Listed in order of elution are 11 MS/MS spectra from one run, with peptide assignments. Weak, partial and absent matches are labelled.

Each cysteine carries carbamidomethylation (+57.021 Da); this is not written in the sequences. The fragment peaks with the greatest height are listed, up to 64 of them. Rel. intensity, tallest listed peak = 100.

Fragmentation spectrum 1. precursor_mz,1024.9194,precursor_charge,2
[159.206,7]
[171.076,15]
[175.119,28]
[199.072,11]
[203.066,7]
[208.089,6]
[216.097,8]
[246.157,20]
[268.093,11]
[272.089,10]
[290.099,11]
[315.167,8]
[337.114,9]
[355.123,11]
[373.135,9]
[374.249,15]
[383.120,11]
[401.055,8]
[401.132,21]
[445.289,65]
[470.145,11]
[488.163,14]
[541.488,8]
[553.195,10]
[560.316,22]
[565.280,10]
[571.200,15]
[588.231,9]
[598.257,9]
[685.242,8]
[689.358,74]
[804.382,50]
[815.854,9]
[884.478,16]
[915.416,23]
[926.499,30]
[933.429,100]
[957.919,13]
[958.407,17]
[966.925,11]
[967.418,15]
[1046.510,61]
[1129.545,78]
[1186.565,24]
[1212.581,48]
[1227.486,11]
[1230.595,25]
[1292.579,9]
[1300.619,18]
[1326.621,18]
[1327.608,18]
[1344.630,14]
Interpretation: ESSDSTNTT[+79.9663]IEDEDAKAR (good, 95%)
Elemental formula: C76H126N23O41P
Calculated mass: 2047.8219 Da
Annotated peaks: 175.119 is y1+; 199.072 is b2-H2O+; 203.066 is int(SD); 216.097 is int(TN); 246.157 is y2+; 272.089 is int(SSD-H2O); 290.099 is int(SSD); 315.167 is int(DAK); 374.249 is y3+; 401.132 is b4-H2O+; 445.289 is y4+; 488.163 is b5-H2O+; 560.316 is y5+; 565.280 is y10-H3PO4++; 689.358 is y6+; 804.382 is y7+; 815.854 is y14++; 915.416 is y8-H2O+; 933.429 is y8+; 1046.510 is y9+; 1129.545 is y10-H3PO4+; 1230.595 is y11-H3PO4+; 1344.630 is y12-H3PO4+

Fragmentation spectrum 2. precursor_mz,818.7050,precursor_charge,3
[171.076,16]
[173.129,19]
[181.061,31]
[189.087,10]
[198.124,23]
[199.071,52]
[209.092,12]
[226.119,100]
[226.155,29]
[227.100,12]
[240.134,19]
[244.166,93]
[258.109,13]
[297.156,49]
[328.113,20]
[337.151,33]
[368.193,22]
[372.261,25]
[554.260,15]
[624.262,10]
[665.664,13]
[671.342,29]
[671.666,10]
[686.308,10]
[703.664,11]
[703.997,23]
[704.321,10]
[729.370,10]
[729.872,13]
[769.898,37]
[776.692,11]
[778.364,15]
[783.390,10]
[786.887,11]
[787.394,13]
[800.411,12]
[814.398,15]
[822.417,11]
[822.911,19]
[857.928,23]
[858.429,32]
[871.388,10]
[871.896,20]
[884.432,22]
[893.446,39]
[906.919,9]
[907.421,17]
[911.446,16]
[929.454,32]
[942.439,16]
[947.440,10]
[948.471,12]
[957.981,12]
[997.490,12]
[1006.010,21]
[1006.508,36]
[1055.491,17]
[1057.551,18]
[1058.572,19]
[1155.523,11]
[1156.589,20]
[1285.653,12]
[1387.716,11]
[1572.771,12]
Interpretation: ESEPQAAADATEVKES[+79.9663]TEEKPK (tentative, 60%); alternatively ESEPQAAADATEVKEST[+79.9663]EEKPK (speculative, 35%)
These differ only in where the modification sits.
Annotated peaks (first sequence): 189.087 is a2+; 199.071 is b2-H2O+; 226.155 is y2-H2O+; 244.166 is y2+; 258.109 is int(AAD); 297.156 is int(PQA); 328.113 is b3-H2O+; 368.193 is int(PQAA); 372.261 is y3+; 554.260 is int(PQAAAD); 624.262 is b6-H2O+; 703.664 is y19+++; 703.997 is y19+++ isotope; 729.370 is y13-H3PO4++; 729.872 is y13-H3PO4++ isotope; 778.364 is y13++; 786.887 is y14-H3PO4++; 787.394 is y14-H3PO4++ isotope; 800.411 is y7-H3PO4+; 822.417 is y15-H3PO4++; 857.928 is y16-H3PO4++; 858.429 is y16-H3PO4++ isotope; 871.388 is y15++; 871.896 is y15++ isotope; 893.446 is y17-H3PO4++; 906.919 is y16++; 907.421 is y16++ isotope; 929.454 is y8-H3PO4+; 942.439 is y17++; 1006.010 is y19-H3PO4++; 1006.508 is y19-H3PO4++ isotope; 1057.551 is y9-H3PO4+; 1155.523 is y9+; 1285.653 is y11-H3PO4+; 1572.771 is y14-H3PO4+

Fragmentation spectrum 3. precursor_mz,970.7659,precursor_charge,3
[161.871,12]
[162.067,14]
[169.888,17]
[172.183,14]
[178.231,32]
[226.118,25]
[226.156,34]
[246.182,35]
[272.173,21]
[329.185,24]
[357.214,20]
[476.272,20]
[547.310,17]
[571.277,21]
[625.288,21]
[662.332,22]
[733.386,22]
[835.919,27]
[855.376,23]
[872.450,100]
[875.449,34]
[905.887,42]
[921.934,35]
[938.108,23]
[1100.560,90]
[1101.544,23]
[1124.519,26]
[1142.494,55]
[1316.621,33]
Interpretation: KAEGAGTEEEGT[+79.9663]PKESEPQAAADATEVK (tentative, 60%); alternatively KAEGAGT[+79.9663]EEEGTPKESEPQAAADATEVK (speculative, 30%)
These differ only in where the modification sits.
Annotated peaks (first sequence): 226.118 is int(PQ); 226.156 is int(PK); 246.182 is y2+; 329.185 is b3+; 357.214 is y3-H2O+; 476.272 is y4+; 547.310 is y5+; 571.277 is int(PKESE); 662.332 is y6+; 835.919 is y16++; 875.449 is y9+; 938.108 is precursor-H3PO4+++; 1100.560 is y11+; 1142.494 is b12-H3PO4+; 1316.621 is y13+

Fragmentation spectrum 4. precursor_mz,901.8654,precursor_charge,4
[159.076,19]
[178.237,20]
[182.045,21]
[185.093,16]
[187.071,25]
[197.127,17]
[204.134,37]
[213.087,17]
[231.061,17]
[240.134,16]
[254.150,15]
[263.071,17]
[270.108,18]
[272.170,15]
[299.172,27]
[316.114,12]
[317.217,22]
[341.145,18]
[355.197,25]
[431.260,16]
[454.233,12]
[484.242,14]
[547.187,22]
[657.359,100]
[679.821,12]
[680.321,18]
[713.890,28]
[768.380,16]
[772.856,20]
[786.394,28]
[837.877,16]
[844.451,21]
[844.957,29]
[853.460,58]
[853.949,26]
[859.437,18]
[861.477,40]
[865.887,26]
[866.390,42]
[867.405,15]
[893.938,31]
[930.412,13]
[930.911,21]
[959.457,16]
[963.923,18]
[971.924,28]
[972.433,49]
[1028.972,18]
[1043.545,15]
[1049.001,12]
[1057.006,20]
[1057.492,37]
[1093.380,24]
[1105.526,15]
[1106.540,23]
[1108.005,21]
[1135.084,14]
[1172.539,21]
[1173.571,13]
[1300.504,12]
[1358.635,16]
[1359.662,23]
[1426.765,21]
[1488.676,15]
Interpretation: DM[+15.9949]KGGQDDDDAETGLT[+79.9663]EGEGEGEEEKEPENLGK (tentative, 60%); alternatively DM[+15.9949]KGGQDDDDAET[+79.9663]GLTEGEGEGEEEKEPENLGK (speculative, 30%)
These differ only in where the modification sits.
Annotated peaks (first sequence): 204.134 is y2+; 263.071 is b2+; 316.114 is int(DAE); 317.217 is y3+; 341.145 is int(PEN); 355.197 is int(KEP); 431.260 is y4+; 484.242 is int(EKEP); 547.187 is b10++; 657.359 is y6+; 679.821 is y12++; 680.321 is y12++ isotope; 768.380 is y7-H2O+; 772.856 is y14++; 786.394 is y7+; 865.887 is y16++; 866.390 is y16++ isotope; 930.412 is y17++; 930.911 is y17++ isotope; 971.924 is y18-H3PO4++; 972.433 is y18-H3PO4++ isotope; 1043.545 is y9+; 1093.380 is b10+; 1358.635 is y12+

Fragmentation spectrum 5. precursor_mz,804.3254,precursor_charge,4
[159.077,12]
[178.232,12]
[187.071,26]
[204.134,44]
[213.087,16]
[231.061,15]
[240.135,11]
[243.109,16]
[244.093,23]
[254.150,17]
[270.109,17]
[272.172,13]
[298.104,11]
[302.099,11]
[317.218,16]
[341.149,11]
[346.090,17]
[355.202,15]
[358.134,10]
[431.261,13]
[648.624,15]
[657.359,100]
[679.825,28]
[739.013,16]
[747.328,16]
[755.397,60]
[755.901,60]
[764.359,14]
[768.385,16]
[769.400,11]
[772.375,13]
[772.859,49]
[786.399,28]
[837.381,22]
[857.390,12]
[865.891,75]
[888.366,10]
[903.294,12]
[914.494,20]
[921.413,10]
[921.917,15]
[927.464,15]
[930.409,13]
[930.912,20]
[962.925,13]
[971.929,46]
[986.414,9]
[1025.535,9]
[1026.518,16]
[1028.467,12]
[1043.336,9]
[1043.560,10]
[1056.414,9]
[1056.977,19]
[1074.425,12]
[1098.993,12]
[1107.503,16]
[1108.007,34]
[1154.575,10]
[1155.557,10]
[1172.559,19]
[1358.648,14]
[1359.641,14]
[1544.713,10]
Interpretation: GGQDDDDAETGLT[+79.9663]EGEGEGEEEKEPENLGK (firm, 98%)
Elemental formula: C124H193N34O64P
Calculated mass: 3213.2630 Da
Annotated peaks: 159.077 is int(TG); 187.071 is int(DA); 204.134 is y2+; 231.061 is int(DD); 243.109 is b3+; 244.093 is int(QD); 302.099 is int(DDA); 317.218 is y3+; 346.090 is int(DDD); 358.134 is b4+; 431.261 is y4+; 657.359 is y6+; 679.825 is y12++; 768.385 is y7-H2O+; 772.859 is y14++; 786.399 is y7+; 837.381 is y15++; 865.891 is y16++; 903.294 is b9+; 914.494 is y8+; 921.413 is y17-H2O++; 921.917 is y17-H2O++ isotope; 930.409 is y17++; 930.912 is y17++ isotope; 971.929 is y18-H3PO4++; 1025.535 is y9-H2O+; 1026.518 is y9-NH3+; 1028.467 is y19-H3PO4++; 1056.977 is y20-H3PO4++; 1107.503 is y21-H3PO4++; 1108.007 is y21-H3PO4++ isotope; 1154.575 is y10-H2O+; 1155.557 is y10-NH3+; 1358.648 is y12+; 1359.641 is y12+ isotope; 1544.713 is y14+

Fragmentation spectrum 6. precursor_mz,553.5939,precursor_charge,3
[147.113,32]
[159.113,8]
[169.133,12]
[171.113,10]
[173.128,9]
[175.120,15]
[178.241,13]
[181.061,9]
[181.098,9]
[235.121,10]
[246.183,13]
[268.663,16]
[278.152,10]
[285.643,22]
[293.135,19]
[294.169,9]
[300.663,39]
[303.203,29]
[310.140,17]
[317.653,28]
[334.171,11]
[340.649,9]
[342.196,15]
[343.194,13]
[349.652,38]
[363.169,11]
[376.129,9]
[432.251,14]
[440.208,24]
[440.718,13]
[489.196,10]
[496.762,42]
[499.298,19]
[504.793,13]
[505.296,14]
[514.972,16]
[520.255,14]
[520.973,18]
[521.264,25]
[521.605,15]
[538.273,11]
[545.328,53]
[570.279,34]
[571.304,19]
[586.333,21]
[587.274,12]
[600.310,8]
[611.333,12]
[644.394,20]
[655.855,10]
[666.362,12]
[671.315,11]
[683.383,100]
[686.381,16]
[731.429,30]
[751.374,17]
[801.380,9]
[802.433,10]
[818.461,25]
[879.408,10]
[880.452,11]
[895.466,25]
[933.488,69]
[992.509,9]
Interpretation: M[+15.9949]SKS[+79.9663]PVDSSVLEGVK (good, 95%)
Elemental formula: C66H116N17O28PS
Calculated mass: 1657.7634 Da
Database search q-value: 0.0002
Annotated peaks: 147.113 is y1+; 246.183 is y2+; 303.203 is y3+; 363.169 is b3+; 545.328 is y5+; 644.394 is y6+; 731.429 is y7+; 818.461 is y8+; 933.488 is y9+

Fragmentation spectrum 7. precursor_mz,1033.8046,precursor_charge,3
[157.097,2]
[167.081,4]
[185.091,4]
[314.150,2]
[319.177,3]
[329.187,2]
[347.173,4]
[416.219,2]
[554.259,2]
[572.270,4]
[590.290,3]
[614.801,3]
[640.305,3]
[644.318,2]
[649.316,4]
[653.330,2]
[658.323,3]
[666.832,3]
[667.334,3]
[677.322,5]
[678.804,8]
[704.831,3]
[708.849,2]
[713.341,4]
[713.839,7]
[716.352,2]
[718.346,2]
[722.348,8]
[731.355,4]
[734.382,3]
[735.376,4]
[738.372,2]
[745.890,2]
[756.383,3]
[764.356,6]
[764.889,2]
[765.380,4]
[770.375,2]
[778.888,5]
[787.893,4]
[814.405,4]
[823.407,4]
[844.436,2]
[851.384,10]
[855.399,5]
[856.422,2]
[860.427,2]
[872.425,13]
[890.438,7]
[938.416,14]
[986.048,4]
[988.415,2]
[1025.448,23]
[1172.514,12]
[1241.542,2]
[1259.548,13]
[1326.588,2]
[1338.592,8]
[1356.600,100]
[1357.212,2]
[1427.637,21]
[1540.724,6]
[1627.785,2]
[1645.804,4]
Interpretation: SS[+79.9663]PKEELHPTASSQLAPSFSSSSSSSSGPR (tentative, 50%); alternatively S[+79.9663]SPKEELHPTASSQLAPSFSSSSSSSSGPR (tentative, 45%)
These differ only in where the modification sits.
Annotated peaks (first sequence): 157.097 is int(PS-CO); 167.081 is int(PS-H2O); 185.091 is int(PS); 416.219 is y4+; 572.270 is int(PTASSQ); 590.290 is y6+; 677.322 is y7+; 678.804 is y14++; 731.355 is b14-H3PO4++; 734.382 is int(PKEELH); 764.356 is y8+; 787.893 is b15-H3PO4++; 823.407 is b16-H3PO4++; 851.384 is y9+; 890.438 is b8-H3PO4+; 938.416 is y10+; 988.415 is b8+; 1025.448 is y11+; 1172.514 is y12+; 1241.542 is y13-H2O+; 1259.548 is y13+; 1338.592 is y14-H2O+; 1356.600 is y14+; 1427.637 is y15+; 1540.724 is y16+; 1645.804 is b16-H3PO4+

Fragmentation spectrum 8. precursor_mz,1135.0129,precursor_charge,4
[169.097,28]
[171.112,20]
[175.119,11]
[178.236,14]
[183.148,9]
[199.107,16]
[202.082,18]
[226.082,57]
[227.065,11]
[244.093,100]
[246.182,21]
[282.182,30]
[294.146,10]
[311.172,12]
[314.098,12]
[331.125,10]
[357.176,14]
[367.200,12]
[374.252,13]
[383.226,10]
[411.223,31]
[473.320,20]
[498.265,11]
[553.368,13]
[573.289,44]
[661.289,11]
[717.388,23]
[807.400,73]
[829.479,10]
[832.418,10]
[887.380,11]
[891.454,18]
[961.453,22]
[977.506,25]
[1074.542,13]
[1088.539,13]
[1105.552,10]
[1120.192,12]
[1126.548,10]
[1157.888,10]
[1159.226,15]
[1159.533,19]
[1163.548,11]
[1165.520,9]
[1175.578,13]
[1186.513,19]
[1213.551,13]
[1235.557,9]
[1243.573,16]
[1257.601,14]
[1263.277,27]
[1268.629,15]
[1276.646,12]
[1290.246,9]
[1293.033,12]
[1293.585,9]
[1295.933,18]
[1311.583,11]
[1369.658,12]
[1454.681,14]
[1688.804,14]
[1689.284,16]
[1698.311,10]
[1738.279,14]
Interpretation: ENIPTPALEPQTTVIHNPDGNKES[+79.9663]TES[+79.9663]SNTTIEDEDVKAR (speculative, 20%); alternatively ENIPTPALEPQTTVIHNPDGNKEST[+79.9663]ES[+79.9663]SNTTIEDEDVKAR (speculative, 15%); alternatively ENIPTPALEPQTTVIHNPDGNKES[+79.9663]TESS[+79.9663]NTTIEDEDVKAR (speculative, 15%); alternatively ENIPTPALEPQTTVIHNPDGNKEST[+79.9663]ESS[+79.9663]NTTIEDEDVKAR (speculative, 10%)
These differ only in where the modification sits.
Annotated peaks (first sequence): 175.119 is y1+; 226.082 is b2-H2O+; 227.065 is b2-NH3+; 244.093 is b2+; 282.182 is int(PAL); 357.176 is b3+; 367.200 is int(PTPA); 374.252 is y3+; 383.226 is int(TPAL); 411.223 is int(PALE); 473.320 is y4+; 717.388 is y6+; 832.418 is y7+; 887.380 is y15++; 961.453 is y8+; 1074.542 is y9+; 1175.578 is y10+; 1186.513 is y21-H3PO4++; 1276.646 is y11+; 1293.033 is y22++; 1295.933 is y34+++; 1689.284 is y30-H3PO4++; 1738.279 is y30++

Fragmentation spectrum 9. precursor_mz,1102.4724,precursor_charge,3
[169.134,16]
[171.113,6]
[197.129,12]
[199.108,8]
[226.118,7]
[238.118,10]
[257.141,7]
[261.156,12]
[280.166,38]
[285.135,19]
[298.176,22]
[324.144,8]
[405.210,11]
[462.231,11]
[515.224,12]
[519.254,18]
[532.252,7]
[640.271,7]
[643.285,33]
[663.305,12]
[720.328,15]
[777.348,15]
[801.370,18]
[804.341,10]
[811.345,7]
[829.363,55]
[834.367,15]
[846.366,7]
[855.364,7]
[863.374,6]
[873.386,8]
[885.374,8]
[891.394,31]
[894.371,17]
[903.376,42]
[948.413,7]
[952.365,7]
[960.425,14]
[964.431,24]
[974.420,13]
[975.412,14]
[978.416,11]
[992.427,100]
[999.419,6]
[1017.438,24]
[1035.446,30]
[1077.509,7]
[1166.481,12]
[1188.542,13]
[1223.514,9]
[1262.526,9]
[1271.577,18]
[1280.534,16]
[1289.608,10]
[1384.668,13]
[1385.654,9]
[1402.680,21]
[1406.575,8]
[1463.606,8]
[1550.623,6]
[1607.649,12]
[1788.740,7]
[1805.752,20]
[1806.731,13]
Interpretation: HFTEQWYPVTLPTGSGGS[+79.9663]GGMGSGGGGGSGGGSGGK (tentative, 50%); alternatively HFTEQWYPVTLPTGS[+79.9663]GGSGGMGSGGGGGSGGGSGGK (tentative, 45%)
These differ only in where the modification sits.
Annotated peaks (first sequence): 169.134 is int(PV-CO); 171.113 is int(PT-CO); 197.129 is int(PV); 199.108 is int(PT); 257.141 is a2+; 261.156 is y3+; 280.166 is int(PVT-H2O); 285.135 is b2+; 298.176 is int(PVT); 405.210 is y5+; 462.231 is y6+; 515.224 is b4+; 519.254 is y7+; 643.285 is b5+; 663.305 is y9+; 720.328 is y10+; 777.348 is y11+; 801.370 is a6+; 811.345 is b6-H2O+; 829.363 is b6+; 834.367 is y12+; 873.386 is y13-H2O+; 891.394 is y13+; 903.376 is y25-H3PO4++; 952.365 is y25++; 960.425 is y14-H2O+; 964.431 is a7+; 974.420 is b7-H2O+; 975.412 is b7-NH3+; 978.416 is y14+; 992.427 is b7+; 1017.438 is y15-H2O+; 1035.446 is y15+; 1166.481 is y16+; 1188.542 is b9+; 1223.514 is y17+; 1262.526 is y18-H2O+; 1271.577 is b10-H2O+; 1280.534 is y18+; 1289.608 is b10+; 1384.668 is b11-H2O+; 1385.654 is b11-NH3+; 1402.680 is b11+; 1406.575 is y20-H3PO4+; 1463.606 is y21-H3PO4+; 1550.623 is y22-H3PO4+; 1607.649 is y23-H3PO4+; 1805.752 is y25-H3PO4+

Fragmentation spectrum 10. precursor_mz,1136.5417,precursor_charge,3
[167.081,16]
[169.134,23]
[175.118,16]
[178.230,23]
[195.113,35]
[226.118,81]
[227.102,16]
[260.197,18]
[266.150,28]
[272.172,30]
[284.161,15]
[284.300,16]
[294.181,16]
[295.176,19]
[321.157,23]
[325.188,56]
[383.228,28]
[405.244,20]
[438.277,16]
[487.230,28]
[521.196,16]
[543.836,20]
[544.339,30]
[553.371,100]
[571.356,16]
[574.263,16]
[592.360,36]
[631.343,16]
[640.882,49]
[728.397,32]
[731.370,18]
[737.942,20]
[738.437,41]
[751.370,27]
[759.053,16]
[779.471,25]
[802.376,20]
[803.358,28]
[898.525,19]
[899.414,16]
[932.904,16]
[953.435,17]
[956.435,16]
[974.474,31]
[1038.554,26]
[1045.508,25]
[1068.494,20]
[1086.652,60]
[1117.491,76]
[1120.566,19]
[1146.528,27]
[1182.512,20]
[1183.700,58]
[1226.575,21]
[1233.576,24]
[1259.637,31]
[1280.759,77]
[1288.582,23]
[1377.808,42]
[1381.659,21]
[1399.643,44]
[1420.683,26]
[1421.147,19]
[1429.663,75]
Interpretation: YSVHSIDTAATSTT[+79.9663]PPGS[+79.9663]PPPPPPLPEPPVLK (fair, 65%); alternatively YSVHSIDTAATST[+79.9663]TPPGS[+79.9663]PPPPPPLPEPPVLK (speculative, 10%); alternatively YSVHSIDTAATST[+79.9663]T[+79.9663]PPGSPPPPPPLPEPPVLK (speculative, 5%)
These differ only in where the modification sits.
Annotated peaks (first sequence): 260.197 is y2+; 294.181 is int(PPV); 487.230 is b4+; 543.836 is y10++; 553.371 is y5+; 574.263 is b5+; 592.360 is y11++; 631.343 is int(PPPLPE); 640.882 is y12++; 737.942 is y14++; 779.471 is y7+; 802.376 is b7+; 956.435 is b9-H2O+; 974.474 is b9+; 1045.508 is b10+; 1086.652 is y10+; 1146.528 is b11+; 1183.700 is y11+; 1233.576 is b12+; 1280.759 is y12+; 1377.808 is y13+

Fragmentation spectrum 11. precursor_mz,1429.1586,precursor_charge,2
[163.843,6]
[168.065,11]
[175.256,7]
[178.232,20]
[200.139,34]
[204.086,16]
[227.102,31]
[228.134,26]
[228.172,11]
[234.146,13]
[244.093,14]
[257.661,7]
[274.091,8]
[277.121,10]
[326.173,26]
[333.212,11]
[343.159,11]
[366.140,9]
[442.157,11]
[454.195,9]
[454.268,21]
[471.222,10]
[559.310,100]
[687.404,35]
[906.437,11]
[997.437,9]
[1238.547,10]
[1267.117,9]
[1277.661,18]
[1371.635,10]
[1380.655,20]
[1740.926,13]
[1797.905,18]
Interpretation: NIDQS[+79.9663]EFEGFSFVNSEFLKPEVKS (tentative, 50%); alternatively NIDQSEFEGFS[+79.9663]FVNSEFLKPEVKS (speculative, 35%); alternatively NIDQSEFEGFSFVNS[+79.9663]EFLKPEVKS (speculative, 5%)
These differ only in where the modification sits.
Annotated peaks (first sequence): 200.139 is a2+; 227.102 is int(PE); 228.134 is b2+; 228.172 is int(VK); 234.146 is y2+; 244.093 is int(DQ); 326.173 is int(PEV); 333.212 is y3+; 343.159 is b3+; 454.195 is b4-NH3+; 454.268 is int(KPEV); 471.222 is b4+; 559.310 is y5+; 687.404 is y6+; 1277.661 is y11+; 1797.905 is y16-NH3+

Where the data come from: In terms of species, the sample is from Mus musculus. The sample: strain: C57; material: sensorimotor cortex homogenate; treatment: monomeric alpha-synuclein (control); time: 3 months post-injection; extract: phosphopeptide enrichment (PolyMAC). Proteolytic enzyme: trypsin. Spectra were acquired by HCD fragmentation; the instrument was Orbitrap Fusion Lumos.